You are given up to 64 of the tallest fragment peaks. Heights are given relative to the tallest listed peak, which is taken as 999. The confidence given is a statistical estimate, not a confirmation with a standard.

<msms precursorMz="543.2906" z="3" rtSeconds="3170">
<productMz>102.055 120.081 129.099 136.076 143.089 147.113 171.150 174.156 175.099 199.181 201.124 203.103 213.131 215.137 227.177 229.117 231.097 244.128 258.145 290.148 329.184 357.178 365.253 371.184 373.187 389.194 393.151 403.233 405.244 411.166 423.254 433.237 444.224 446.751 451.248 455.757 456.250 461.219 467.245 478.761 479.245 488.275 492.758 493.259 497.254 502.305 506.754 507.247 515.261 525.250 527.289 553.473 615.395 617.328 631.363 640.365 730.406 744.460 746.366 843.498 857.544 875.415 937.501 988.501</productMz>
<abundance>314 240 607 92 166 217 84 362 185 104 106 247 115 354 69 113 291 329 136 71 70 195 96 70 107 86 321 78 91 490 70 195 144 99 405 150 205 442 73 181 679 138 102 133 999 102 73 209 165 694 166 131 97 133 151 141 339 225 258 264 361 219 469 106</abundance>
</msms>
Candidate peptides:
1) NELVALLEEENVQK (90%)
Modified residues: none | Elemental formula: C70H118N18O26 | Mass error: +2.2 ppm | Explained intensity: 16% | Bonds covered: 9 of 13 | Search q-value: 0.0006
Fragment assignments: 102.055 -> immonium E, 147.113 -> y1, 258.145 -> y2-17, 329.184 -> a3, 357.178 -> b3, 456.250 -> b4, 488.275 -> y4, 527.289 -> b5, 617.328 -> y5, 640.365 -> b6, 746.366 -> y6, 875.415 -> y7, 988.501 -> y8

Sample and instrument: The proteins had been digested by trypsin.